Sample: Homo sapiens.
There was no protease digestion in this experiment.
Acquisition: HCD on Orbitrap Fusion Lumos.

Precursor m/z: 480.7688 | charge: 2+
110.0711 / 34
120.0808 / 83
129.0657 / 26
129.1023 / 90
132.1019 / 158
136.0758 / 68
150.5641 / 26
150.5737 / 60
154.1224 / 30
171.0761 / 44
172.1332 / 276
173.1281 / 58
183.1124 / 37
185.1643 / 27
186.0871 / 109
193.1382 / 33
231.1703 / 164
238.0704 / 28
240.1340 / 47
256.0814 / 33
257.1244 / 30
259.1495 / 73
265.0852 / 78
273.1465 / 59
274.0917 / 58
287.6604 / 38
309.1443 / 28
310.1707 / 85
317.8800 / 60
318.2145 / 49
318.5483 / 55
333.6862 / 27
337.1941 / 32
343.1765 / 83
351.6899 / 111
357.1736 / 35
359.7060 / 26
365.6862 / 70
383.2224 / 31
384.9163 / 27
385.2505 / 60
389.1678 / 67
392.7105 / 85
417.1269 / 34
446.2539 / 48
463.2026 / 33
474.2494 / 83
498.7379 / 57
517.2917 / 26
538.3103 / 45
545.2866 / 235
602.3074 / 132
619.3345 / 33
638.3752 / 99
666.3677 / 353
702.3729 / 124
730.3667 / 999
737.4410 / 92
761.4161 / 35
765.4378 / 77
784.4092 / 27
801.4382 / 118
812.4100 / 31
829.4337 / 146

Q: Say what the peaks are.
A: 730.3667: b7 | 666.3677: b7-CH4SO | 545.2866: b5 | 231.1703: y2 | 132.1019: y1 | 829.4337: b8 | 602.3074: b6 | 702.3729: a7 | 801.4382: a8 | 474.2494: b4 | 765.4378: b8-CH4SO | 365.6862: b7++ | 273.1465: b5++ | 446.2539: a4 | 538.3103: b6-CH4SO | 357.1736: b7-NH3++ | 812.4100: b8-NH3 | 257.1244: AGQ internal | 517.2917: a5

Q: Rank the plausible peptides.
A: GRM[Oxidation]IAGQVL
P(correct): 0.99

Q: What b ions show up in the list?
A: b4, b5, b6, b7 and b8.

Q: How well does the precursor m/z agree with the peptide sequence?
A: Calculation gives m/z 480.7684, hence an error of +0.8 ppm.

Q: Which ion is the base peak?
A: Ion b7 is the peak at m/z 730.3667: the first 7 residues (GRMIAGQ), charge 1+.

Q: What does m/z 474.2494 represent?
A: The peak at m/z 474.2494 is assigned to b4, which represents the first 4 residues (GRMI), charge 1+.